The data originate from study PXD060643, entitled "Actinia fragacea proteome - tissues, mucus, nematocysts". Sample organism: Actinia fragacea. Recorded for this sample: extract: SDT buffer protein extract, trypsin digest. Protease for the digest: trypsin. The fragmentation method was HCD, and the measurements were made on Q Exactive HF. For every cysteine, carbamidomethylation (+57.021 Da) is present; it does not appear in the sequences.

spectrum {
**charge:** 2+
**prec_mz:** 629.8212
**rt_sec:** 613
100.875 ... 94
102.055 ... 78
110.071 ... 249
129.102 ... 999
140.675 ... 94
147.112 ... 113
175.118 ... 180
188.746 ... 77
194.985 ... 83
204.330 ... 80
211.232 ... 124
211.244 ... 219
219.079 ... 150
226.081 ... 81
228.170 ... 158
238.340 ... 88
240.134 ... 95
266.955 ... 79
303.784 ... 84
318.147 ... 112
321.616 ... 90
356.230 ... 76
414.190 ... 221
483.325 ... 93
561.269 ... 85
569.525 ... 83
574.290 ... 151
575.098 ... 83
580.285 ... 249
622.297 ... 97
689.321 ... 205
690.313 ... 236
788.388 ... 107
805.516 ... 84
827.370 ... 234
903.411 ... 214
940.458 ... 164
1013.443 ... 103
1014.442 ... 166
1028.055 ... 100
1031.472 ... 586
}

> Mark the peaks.
y1 = 175.118, y5 = 574.290, y6 = 689.321, y7 = 788.388, y8 = 903.411, y9 = 1031.472, y10++ = 580.285, b2 = 228.170, b3 = 356.230, y9-NH3 = 1014.442, E immonium = 102.055

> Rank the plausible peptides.
* VKQDVDEVGNR, probability 0.99

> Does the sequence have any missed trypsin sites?
Missed cleavages: 1; C-terminal to K2.

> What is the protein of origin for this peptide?
Nesprin-1-like (LOC116308019, A0A6P8J3K3, Actinia tenebrosa), residues 8968 to 8978.

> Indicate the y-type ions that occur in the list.
y1, y5, y6, y7, y8, y9 and y10.